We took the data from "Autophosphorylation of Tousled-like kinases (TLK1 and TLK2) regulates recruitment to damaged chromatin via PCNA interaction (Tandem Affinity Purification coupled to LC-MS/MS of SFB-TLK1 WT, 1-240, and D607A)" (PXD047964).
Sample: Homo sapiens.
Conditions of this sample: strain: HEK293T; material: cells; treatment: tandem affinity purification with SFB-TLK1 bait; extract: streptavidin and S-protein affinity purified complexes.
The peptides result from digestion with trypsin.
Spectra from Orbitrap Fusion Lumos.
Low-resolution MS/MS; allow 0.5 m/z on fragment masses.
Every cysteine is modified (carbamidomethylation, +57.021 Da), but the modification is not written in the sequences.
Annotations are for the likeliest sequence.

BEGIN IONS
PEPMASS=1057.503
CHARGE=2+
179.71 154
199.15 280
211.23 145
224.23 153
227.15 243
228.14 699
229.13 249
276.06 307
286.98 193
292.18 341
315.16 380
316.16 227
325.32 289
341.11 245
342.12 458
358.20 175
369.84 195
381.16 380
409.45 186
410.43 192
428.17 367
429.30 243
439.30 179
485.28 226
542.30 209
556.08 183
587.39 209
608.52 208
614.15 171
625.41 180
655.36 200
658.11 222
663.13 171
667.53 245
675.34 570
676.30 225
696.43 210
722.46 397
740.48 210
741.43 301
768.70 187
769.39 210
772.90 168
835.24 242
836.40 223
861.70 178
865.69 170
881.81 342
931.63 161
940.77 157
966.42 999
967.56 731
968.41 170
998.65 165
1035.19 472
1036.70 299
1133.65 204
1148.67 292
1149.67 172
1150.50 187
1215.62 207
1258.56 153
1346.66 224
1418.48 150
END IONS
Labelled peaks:
- 292.18: y2 +CI
- 966.42: y8
- 1346.66: y12
- 228.14: b3 +GLG
- 341.11: b4 +L
- 655.36: b7 +PGC
- 1148.67: b12
- 740.48: a8
- 967.56: y8 13C
- 1149.67: b12 13C
Best match: GLGLPGCIPGLLPEN[Deamidated]SMDCI
Match confidence: fairly high, 95%
Modified residues: deamidation on N15
Formula: C90H148N22O30S3
Share of listed intensity explained: 24%
Bonds covered: 6 of 19
From protein: Histone chaperone ASF1B (ASF1B, Q9NVP2)
Protein positions: 183-202
Protein's organism: Homo sapiens
Measured neutral mass: 2112.991 Da